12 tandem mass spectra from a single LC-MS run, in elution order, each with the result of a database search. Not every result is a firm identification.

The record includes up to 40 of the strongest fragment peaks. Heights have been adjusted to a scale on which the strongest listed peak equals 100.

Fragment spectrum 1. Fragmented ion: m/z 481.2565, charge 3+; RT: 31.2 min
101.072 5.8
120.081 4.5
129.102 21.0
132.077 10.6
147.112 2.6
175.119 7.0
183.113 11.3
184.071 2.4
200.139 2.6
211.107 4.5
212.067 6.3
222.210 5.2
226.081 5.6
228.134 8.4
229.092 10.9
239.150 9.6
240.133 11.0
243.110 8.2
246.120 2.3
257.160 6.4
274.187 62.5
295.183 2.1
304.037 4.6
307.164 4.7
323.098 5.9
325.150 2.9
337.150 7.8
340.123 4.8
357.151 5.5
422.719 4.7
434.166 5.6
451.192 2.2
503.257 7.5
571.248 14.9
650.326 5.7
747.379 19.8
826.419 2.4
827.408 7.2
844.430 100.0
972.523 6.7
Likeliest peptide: INNQKPPFNDVR
Certainty: 0.99
Elemental formula: C63H100N20O19; Calculated monoisotopic mass: 1440.7474 Da; Matched intensity: 70%; Backbone bonds with an ion: 8 of 11; Organism: Escherichia coli; Residues the ladder does not order: I1-N2, N3-Q4, N9-D10
Ion assignments: Imm-Q (101.072), Imm-F (120.081), y1 (175.119), a2 (200.139), b2-NH3 (211.107), b2 (228.134), internal NN (229.092), internal NQ (243.110), y2-NH3 (257.160), y2 (274.187), b3-NH3 (325.150), internal NNQ (357.151), y7²⁺ (422.719), y4 (503.257), internal PPFND (571.248), y5 (650.326), y6 (747.379), y7-H2O (826.419), y7-NH3 (827.408), y7 (844.430), y8 (972.523)

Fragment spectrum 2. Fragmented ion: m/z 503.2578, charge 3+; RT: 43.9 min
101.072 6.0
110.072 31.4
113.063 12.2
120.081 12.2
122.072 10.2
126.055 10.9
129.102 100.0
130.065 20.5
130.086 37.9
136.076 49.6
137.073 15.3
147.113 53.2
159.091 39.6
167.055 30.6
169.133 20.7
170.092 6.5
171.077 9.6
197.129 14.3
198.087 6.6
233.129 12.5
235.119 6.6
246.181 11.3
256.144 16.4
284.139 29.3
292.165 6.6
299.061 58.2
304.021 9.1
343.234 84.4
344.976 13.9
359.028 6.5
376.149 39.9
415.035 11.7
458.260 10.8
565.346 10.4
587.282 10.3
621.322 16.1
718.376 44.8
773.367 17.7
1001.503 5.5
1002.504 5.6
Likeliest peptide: QSYKPWPYDPVK
Certainty: 0.99
Elemental formula: C73H102N16O19; Calculated monoisotopic mass: 1506.7507 Da; Matched intensity: 68%; Backbone bonds with an ion: 7 of 11; Organism: Escherichia coli; Residues the ladder does not order: Q1-K4, P5-W6
Ion assignments: a1 (101.072), y1-H2O (129.102), y1-NH3 (130.086), Imm-Y (136.076), y1 (147.113), Imm-W (159.091), internal PV-CO (169.133), internal PV (197.129), b2-H2O (198.087), y2 (246.181), internal PW-CO (256.144), internal PW (284.139), internal YK (292.165), y3 (343.234), internal PYD (376.149), y4 (458.260), b5-NH3 (587.282), y5 (621.322), y6 (718.376), b6-NH3 (773.367), y8 (1001.503), y8 M+1 (1002.504)

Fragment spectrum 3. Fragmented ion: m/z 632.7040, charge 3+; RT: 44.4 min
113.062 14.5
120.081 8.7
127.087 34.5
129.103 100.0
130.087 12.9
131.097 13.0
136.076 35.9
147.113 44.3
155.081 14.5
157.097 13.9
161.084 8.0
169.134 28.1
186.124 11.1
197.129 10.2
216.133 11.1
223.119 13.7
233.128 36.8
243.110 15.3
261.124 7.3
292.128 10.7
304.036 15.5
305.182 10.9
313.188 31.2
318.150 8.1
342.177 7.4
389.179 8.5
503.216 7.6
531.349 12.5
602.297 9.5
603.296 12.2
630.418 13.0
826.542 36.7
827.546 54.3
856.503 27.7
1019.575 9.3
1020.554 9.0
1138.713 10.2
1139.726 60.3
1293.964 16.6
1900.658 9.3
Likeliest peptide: VGPYQNVPSKPVVILSAK
Certainty: 0.90
Elemental formula: C88H146N22O24; Calculated monoisotopic mass: 1895.0880 Da; Matched intensity: 43%; Backbone bonds with an ion: 7 of 17; Organism: Escherichia coli; Residues the ladder does not order: V1-G2, P3-V7, P8-K10, P11-V12, S16-A17
Ion assignments: a2 (129.103), y1-NH3 (130.087), Imm-Y (136.076), y1 (147.113), b2 (157.097), y3 (305.182), internal PSK (313.188), internal QNV (342.177), internal PYQ (389.179), y5 (531.349), internal PYQNV (602.297), y6 (630.418), y8 (826.542), y11 (1138.713)

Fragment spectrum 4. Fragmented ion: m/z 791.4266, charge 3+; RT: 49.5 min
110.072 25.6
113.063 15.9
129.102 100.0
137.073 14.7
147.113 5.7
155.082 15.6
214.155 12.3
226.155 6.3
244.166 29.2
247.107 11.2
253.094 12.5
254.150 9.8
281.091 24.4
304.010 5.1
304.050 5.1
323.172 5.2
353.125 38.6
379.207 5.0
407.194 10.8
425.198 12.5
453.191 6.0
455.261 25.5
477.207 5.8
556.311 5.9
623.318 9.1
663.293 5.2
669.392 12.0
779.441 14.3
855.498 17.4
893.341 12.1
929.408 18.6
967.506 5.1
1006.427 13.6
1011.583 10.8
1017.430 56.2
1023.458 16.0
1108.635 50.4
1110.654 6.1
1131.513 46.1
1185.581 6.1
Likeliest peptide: QIHDWN[+0.9840]DLIKPGVSVITPNPK
Certainty: 0.85
Elemental formula: C108H170N28O32; Calculated monoisotopic mass: 2371.2536 Da; Matched intensity: 52%; Backbone bonds with an ion: 10 of 20; Organism: Escherichia coli; Residues the ladder does not order: Q1-H3, D4-L8, I9-K10, G12-V13, S14-V15, P18-N19
Ion assignments: Imm-H (110.072), y1-H2O (129.102), y1 (147.113), a2 (214.155), y2-H2O (226.155), y2 (244.166), internal PGV (254.150), b3 (379.207), y4 (455.261), b4-NH3 (477.207), y5 (556.311), b5-NH3 (663.293), y6 (669.392), y8 (855.498), b7-NH3 (893.341), b8-NH3 (1006.427), y10 (1011.583), b8 (1023.458), y11 (1108.635)

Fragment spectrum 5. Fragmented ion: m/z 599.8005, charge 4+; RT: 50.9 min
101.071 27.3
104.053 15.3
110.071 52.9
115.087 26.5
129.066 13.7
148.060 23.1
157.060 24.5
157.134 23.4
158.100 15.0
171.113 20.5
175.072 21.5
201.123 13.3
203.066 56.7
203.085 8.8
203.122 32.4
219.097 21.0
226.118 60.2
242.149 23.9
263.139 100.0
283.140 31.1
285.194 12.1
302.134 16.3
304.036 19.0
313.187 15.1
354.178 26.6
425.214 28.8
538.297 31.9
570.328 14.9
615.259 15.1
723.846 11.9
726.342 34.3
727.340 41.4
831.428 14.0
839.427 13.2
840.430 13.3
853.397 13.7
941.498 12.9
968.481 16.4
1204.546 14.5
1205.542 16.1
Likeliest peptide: SDVPQGAAILGAISGAHHVHQMAE
Certainty: 0.90
Elemental formula: C102H162N32O33S; Calculated monoisotopic mass: 2395.1703 Da; Matched intensity: 47%; Backbone bonds with an ion: 7 of 23; Organism: Escherichia coli; Residues the ladder does not order: S1-D2, P4-A8, L10-V19, H20-M22
Ion assignments: Imm-Q (101.071), Imm-M (104.053), Imm-H (110.071), y1 (148.060), a2 (175.072), b2 (203.066), y2 (219.097), internal LGA (242.149), internal PQG (283.140), b3 (302.134), internal GAAI (313.187), internal PQGA (354.178), internal PQGAA (425.214), internal PQGAAI (538.297), y5 (615.259), b8 (726.342), b9 (839.427), b9 M+1 (840.430)

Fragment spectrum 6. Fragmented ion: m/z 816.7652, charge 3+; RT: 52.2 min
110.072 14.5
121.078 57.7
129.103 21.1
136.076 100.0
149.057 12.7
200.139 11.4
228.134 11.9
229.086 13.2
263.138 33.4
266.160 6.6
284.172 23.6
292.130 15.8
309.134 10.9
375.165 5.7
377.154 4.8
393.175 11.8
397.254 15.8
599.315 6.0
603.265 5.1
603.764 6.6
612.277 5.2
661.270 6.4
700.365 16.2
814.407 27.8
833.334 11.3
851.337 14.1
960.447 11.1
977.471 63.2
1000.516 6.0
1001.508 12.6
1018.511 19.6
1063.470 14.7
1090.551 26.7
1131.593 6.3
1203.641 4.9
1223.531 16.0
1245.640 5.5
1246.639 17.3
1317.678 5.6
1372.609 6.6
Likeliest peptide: AGYTADKPLTINLLYNTSDLHK
Certainty: 0.99
Elemental formula: C110H174N28O35; Calculated monoisotopic mass: 2447.2696 Da; Matched intensity: 66%; Backbone bonds with an ion: 12 of 21; Organism: Escherichia coli; Residues the ladder does not order: A1-Y3, A5-T10, S18-D19, H21-K22
Ion assignments: Imm-H (110.072), y1-H2O (129.103), Imm-Y (136.076), internal IN-CO (200.139), internal IN (228.134), y2-H2O (266.160), y2 (284.172), b3 (292.130), b4-H2O (375.165), b4 (393.175), y3 (397.254), y5 (599.315), y6 (700.365), y7 (814.407), y8-NH3 (960.447), y8 (977.471), b10-H2O (1000.516), b10-NH3 (1001.508), b10 (1018.511), y9 (1090.551), b11 (1131.593), y10 (1203.641), b12 (1245.640), y11 (1317.678)

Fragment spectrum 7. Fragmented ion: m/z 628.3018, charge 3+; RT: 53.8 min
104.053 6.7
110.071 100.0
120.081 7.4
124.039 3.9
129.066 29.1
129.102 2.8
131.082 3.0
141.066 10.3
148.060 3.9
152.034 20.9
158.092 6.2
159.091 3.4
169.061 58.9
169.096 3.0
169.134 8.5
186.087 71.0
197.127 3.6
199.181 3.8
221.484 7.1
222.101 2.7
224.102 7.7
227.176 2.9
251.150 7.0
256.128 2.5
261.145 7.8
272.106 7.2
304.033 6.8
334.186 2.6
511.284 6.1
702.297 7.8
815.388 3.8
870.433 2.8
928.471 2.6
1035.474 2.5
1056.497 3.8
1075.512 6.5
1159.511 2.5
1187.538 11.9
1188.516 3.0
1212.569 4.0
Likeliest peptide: GQMSAPVHSSFGWHLIE
Certainty: 0.80
Ion assignments: Imm-M (104.053), Imm-H (110.071), Imm-F (120.081), y1 (148.060), a2 (158.092), Imm-W (159.091), b2-NH3 (169.061), internal AP (169.096), internal PV-CO (169.134), b2 (186.087), internal PV (197.127), internal LI-CO (199.181), internal LI (227.176), internal HL (251.150), internal SAP (256.128), y2 (261.145), internal PVH (334.186), y4 (511.284), y9 (1075.512), y10 (1212.569)

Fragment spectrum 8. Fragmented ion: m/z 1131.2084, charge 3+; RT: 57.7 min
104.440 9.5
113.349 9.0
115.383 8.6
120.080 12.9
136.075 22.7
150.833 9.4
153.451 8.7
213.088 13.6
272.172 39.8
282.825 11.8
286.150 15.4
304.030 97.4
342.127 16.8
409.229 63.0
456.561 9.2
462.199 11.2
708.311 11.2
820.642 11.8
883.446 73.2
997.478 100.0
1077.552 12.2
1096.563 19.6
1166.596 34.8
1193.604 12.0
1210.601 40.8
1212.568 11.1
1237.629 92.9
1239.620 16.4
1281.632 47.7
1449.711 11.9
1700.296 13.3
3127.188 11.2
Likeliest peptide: ERPPTTWNLAAPDEYGFYANVNPYVDHPR selected as M+2
Certainty: 0.90
Elemental formula: C155H217N41O46; Calculated monoisotopic mass: 3388.5901 Da; Matched intensity: 70%; Backbone bonds with an ion: 11 of 28; Organism: Escherichia coli; Residues the ladder does not order: E1-R2, P3-A10, P12-D13, E14-Y18, P23-D26, P28-R29
Ion assignments: Imm-F (120.080), Imm-Y (136.075), internal PD (213.088), y2 (272.172), b2 (286.150), internal PDE (342.127), y3 (409.229), y7 (883.446), y8 (997.478), b9-H2O (1077.552), y9 (1096.563), b10 (1166.596), y10 (1210.601), b11 (1237.629), y11 (1281.632), b13 (1449.711)

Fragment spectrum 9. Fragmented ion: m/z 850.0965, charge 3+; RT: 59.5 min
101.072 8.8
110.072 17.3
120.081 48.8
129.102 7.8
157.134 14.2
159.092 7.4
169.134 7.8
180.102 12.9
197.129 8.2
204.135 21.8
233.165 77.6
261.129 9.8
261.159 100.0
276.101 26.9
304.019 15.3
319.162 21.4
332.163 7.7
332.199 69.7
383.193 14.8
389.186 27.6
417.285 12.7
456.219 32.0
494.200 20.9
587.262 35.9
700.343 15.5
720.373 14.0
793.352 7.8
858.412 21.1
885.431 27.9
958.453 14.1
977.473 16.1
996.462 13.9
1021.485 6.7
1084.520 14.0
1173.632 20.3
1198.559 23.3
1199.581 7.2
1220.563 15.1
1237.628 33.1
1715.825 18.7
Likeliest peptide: LFAIM[+15.9949]QLPVADINAQNAIMHDGK, carrying a sodium ion in place of a proton (+21.982 Da) at an undetermined site
Certainty: 0.90
Organism: Escherichia coli
Ion assignments: Imm-Q (101.072), Imm-H (110.072), Imm-F (120.081), y1-H2O (129.102), internal PV-CO (169.134), internal PV (197.129), y2 (204.135), a2 (233.165), internal IM[+15.9949] (261.129), b2 (261.159), internal M[+15.9949]Q (276.101), y3 (319.162), internal AIM[+15.9949] (332.163), b3 (332.199), internal IM[+15.9949]Q (389.186), y4 (456.219), y5 (587.262), y6 (700.343), b6 (720.373), y16²⁺ (858.412), y8 (885.431), y9-NH3 (996.462), y10 (1084.520), b11-CH4SO (1173.632), y11 (1198.559), b11 (1237.628), y16 (1715.825)

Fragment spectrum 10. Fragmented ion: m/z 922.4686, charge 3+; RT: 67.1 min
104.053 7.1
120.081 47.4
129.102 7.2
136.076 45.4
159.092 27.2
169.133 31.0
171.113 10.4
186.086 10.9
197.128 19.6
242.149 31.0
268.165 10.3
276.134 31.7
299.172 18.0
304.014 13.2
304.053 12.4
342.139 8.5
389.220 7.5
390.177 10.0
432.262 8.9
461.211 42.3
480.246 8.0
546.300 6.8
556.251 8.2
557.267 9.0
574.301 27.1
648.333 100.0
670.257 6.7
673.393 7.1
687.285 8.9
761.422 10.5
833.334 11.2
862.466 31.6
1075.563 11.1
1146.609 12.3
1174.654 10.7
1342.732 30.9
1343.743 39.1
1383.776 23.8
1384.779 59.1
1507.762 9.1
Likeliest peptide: FQNAIPTGNWMYPVANVTLPAGFEK
Certainty: 0.90
Elemental formula: C129H189N31O35S; Calculated monoisotopic mass: 2764.3683 Da; Matched intensity: 74%; Backbone bonds with an ion: 11 of 24; Organism: Escherichia coli; Residues the ladder does not order: F1-Q2, P6-Y12, P13-V14, N16-V17, P20-A21, G22-K25
Ion assignments: Imm-M (104.053), Imm-F (120.081), y1-H2O (129.102), Imm-Y (136.076), Imm-W (159.092), internal PV-CO (169.133), internal VA (171.113), internal NA (186.086), internal PV (197.128), internal PVA (268.165), b2 (276.134), internal NAI (299.172), b3 (390.177), b4 (461.211), y4 (480.246), a5 (546.300), internal PTGNW (556.251), b5-NH3 (557.267), b5 (574.301), y6 (648.333), y7 (761.422), y8 (862.466), y10 (1075.563), y11 (1146.609), y13 (1342.732), y13 M+1 (1343.743)

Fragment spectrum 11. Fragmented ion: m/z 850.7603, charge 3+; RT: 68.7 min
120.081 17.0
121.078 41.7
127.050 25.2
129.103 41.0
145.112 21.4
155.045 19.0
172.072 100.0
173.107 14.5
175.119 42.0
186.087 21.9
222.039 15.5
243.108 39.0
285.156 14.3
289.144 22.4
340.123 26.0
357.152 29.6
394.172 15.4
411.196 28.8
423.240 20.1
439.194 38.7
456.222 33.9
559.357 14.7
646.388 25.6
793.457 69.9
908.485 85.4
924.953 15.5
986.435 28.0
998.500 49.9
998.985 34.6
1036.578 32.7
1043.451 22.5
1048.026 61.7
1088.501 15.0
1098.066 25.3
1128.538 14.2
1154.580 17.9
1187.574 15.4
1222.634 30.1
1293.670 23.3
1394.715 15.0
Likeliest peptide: GNANVVFFDGITAGEKDFSTLVAR with a sodium ion in place of a proton (+21.982 Da) (unlocalised)
Certainty: 0.90
Ion assignments: Imm-F (120.081), b2-NH3 (155.045), b2 (172.072), y1 (175.119), internal NA (186.087), b3 (243.108), internal ANV (285.156), b4-NH3 (340.123), b4 (357.152), b5-NH3 (439.194), b5 (456.222), y5 (559.357), y6 (646.388), y7 (793.457), y8 (908.485), y17²⁺ (924.953), b9 (986.435), y18²⁺ (998.500), y9 (1036.578), b10 (1043.451), y19²⁺ (1048.026), y21²⁺ (1154.580), y11 (1222.634), y12 (1293.670), y13 (1394.715)

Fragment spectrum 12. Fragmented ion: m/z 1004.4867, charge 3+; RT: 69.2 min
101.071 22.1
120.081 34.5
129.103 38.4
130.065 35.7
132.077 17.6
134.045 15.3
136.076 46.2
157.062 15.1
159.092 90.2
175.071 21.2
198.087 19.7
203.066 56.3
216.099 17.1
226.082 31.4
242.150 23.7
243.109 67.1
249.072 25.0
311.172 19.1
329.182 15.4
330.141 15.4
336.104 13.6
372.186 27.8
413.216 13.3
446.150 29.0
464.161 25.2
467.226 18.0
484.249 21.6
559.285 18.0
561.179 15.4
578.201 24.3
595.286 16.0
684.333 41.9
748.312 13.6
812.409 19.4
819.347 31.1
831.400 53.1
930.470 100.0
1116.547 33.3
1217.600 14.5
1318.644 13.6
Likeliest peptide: KQDPSGAFVWTTYAALQSLQAGLNQSDD
Certainty: 0.99
Elemental formula: C132H199N35O46; Calculated monoisotopic mass: 3010.4308 Da; Matched intensity: 83%; Backbone bonds with an ion: 14 of 27; Residues the ladder does not order: K1-D3, P4-A7, Y13-Q20, G22-L23
Ion assignments: Imm-Q (101.071), b2-H2O²⁺ (120.081), y1 (134.045), Imm-Y (136.076), Imm-W (159.092), internal SD-CO (175.071), internal QS-H2O (198.087), internal SD (203.066), internal QS (216.099), internal LQ (242.150), internal NQ (243.109), y2 (249.072), internal LQS-H2O (311.172), internal LQS (329.182), internal NQS (330.141), y3 (336.104), b3 (372.186), internal GLNQ (413.216), y4-H2O (446.150), y4 (464.161), internal PSGAFV (559.285), y5-NH3 (561.179), y5 (578.201), b6-H2O (595.286), b7 (684.333), y7 (748.312), y8 (819.347), b8 (831.400), b9 (930.470), b10 (1116.547), b11 (1217.600), b12 (1318.644)

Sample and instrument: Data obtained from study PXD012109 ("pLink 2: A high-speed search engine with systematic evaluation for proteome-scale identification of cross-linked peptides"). The biological material was derived from Escherichia coli. E. coli BL21 grown in unlabeled or 15N M9, cells mixed 1:1; periplasmic proteins released by osmotic shock with NEM, TCA precipitated, trypsin digested, fractionated; nano LC-MS/MS on Q Exactive HF. Sample details: material: periplasmic proteins; medium: M9 medium; mixed: unlabeled and 15N-labeled cells; fraction: 7. The digesting enzyme was trypsin. Fragmentation by HCD.